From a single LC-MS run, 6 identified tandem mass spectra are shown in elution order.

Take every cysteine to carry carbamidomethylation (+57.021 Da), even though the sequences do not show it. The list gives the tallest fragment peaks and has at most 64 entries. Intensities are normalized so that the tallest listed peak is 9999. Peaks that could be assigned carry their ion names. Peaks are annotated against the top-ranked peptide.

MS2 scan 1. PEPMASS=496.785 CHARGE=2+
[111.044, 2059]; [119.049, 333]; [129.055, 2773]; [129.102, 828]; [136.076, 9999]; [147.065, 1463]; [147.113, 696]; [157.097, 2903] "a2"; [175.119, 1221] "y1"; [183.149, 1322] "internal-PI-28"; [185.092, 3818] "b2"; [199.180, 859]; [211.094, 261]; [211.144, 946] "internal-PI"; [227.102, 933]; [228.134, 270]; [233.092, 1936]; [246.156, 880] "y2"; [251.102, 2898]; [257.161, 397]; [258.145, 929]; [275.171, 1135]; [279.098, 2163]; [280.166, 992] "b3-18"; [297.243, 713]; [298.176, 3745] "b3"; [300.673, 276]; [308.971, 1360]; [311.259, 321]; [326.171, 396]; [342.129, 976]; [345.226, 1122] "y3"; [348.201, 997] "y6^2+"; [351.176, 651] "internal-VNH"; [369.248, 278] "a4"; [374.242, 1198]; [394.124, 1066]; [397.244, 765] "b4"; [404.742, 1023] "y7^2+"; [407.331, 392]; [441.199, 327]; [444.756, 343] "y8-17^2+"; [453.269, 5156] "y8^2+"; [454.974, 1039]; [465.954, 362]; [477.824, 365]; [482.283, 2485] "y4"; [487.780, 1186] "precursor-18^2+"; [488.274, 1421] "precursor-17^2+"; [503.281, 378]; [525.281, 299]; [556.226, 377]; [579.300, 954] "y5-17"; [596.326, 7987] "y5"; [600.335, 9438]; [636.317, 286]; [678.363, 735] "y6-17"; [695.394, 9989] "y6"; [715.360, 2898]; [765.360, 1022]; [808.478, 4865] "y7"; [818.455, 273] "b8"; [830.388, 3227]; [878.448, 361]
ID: SPIVNHVAR - confident
Cleavages seen: 8 of 8
Protein's organism: Homo sapiens
Neutral mass: 991.555 Da

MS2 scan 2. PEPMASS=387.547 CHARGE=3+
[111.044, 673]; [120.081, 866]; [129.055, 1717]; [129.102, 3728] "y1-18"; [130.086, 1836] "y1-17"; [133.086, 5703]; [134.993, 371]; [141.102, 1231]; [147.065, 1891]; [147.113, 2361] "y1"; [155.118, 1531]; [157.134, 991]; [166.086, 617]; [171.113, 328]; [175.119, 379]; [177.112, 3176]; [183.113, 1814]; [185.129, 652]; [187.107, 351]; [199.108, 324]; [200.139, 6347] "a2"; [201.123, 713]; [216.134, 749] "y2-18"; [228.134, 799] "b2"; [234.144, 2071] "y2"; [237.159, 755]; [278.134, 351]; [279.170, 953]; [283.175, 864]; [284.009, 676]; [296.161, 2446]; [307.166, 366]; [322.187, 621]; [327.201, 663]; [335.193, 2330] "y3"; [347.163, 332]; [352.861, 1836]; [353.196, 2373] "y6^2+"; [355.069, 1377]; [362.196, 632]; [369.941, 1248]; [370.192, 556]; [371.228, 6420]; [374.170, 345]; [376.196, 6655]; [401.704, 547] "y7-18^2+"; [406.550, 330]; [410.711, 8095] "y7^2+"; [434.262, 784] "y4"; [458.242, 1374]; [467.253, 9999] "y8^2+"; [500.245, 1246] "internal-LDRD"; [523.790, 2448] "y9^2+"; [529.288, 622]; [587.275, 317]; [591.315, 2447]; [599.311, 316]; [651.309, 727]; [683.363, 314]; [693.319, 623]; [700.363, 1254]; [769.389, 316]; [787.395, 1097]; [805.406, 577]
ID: NLLDRDVTSK - confident
Cleavages seen: 8 of 9
Protein's organism: Homo sapiens
Neutral mass: 1159.619 Da

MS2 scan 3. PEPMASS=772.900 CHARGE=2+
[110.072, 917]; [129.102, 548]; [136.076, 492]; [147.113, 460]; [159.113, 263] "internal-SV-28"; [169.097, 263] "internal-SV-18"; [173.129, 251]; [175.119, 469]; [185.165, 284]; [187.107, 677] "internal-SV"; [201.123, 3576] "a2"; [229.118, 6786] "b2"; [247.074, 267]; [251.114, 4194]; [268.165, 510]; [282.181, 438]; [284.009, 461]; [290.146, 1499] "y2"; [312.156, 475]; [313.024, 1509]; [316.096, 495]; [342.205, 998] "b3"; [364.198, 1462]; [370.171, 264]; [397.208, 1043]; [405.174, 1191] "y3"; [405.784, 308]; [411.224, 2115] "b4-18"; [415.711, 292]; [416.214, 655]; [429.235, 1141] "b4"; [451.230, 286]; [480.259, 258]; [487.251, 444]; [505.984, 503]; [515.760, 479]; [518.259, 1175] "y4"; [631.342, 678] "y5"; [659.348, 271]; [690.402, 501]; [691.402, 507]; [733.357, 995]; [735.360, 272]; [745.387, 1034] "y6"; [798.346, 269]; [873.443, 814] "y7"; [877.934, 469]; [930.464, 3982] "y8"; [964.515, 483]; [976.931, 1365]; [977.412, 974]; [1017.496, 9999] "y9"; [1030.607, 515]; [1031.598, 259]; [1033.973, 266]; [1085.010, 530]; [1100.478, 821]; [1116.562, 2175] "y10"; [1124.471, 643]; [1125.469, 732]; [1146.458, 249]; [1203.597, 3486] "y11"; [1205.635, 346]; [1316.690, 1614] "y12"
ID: VELSVSGQNLLDRD - confident
Cleavages seen: 11 of 13
Protein's organism: Homo sapiens
Neutral mass: 1543.785 Da

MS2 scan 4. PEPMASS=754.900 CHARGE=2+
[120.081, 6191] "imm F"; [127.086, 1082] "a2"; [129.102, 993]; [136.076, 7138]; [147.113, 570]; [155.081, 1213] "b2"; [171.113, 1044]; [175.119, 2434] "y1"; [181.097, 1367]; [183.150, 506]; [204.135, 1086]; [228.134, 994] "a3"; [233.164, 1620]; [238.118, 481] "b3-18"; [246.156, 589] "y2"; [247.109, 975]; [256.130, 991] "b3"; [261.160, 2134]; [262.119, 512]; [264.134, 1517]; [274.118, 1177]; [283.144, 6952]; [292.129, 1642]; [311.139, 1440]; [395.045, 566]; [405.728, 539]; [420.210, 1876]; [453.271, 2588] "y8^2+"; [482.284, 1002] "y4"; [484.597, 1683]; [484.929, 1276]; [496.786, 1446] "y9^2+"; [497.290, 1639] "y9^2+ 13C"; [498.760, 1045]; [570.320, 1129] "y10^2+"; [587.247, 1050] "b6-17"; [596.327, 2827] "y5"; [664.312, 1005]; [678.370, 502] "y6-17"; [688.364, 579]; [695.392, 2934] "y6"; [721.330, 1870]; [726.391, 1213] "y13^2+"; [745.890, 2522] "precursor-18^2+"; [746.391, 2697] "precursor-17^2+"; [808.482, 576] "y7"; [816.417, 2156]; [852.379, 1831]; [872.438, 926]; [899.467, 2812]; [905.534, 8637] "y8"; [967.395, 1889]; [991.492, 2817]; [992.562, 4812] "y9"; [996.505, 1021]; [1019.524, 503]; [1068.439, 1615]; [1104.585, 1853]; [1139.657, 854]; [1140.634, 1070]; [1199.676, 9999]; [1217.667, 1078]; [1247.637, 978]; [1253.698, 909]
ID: GPTNFSPIVNHVAR - confident
Cleavages seen: 12 of 13
Protein's organism: Homo sapiens
Neutral mass: 1507.785 Da

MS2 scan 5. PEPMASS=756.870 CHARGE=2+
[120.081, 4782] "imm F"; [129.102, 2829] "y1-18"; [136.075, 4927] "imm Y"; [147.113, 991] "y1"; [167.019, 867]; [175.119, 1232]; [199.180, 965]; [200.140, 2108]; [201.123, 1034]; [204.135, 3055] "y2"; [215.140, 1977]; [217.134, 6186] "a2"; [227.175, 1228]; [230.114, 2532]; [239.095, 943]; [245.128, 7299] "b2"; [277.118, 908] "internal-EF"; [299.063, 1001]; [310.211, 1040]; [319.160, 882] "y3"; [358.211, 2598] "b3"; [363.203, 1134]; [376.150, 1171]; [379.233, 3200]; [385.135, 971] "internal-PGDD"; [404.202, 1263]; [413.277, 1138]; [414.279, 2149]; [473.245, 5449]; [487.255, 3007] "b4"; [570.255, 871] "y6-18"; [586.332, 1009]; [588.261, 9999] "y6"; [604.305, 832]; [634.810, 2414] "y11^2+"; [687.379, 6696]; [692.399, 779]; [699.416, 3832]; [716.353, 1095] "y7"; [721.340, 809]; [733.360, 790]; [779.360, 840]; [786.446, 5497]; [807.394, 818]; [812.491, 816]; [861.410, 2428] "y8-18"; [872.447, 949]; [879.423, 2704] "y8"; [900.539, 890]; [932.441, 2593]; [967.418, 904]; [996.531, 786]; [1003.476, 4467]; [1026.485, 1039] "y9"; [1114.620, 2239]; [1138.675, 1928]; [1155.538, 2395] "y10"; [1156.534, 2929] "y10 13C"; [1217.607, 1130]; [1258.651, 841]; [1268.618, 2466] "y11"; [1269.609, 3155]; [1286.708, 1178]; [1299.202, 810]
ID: PFLEFYKPGDDGK - confident
Cleavages seen: 9 of 12
Protein's organism: Homo sapiens
Neutral mass: 1511.725 Da

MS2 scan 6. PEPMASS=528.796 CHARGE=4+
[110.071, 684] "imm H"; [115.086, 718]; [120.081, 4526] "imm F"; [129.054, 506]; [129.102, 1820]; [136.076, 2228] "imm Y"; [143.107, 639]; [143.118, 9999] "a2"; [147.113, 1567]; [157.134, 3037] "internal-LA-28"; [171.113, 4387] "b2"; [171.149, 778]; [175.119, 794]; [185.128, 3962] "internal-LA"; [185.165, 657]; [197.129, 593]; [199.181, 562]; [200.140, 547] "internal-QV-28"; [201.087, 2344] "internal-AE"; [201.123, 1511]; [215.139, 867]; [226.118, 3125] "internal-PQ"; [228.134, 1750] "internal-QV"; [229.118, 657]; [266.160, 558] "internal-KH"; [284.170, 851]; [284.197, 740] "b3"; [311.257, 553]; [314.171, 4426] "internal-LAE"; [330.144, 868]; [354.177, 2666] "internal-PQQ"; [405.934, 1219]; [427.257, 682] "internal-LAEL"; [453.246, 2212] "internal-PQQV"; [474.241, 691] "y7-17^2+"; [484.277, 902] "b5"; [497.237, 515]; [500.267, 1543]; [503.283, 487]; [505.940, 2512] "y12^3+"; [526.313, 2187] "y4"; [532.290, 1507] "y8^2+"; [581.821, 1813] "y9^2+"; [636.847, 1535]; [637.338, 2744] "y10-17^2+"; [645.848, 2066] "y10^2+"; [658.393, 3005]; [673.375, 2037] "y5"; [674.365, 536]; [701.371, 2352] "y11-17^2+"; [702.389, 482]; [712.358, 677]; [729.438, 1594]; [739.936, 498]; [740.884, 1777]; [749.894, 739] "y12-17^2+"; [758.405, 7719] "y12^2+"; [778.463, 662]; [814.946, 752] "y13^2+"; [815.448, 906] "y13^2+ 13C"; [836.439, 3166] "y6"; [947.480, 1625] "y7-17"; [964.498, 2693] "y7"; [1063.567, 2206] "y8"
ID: AVLAELPQQVVQYFKHKN - confident
Cleavages seen: 11 of 17
Protein's organism: Homo sapiens
Neutral mass: 2111.155 Da

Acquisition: The sample comes from Homo sapiens. Fragmentation was carried out by HCD.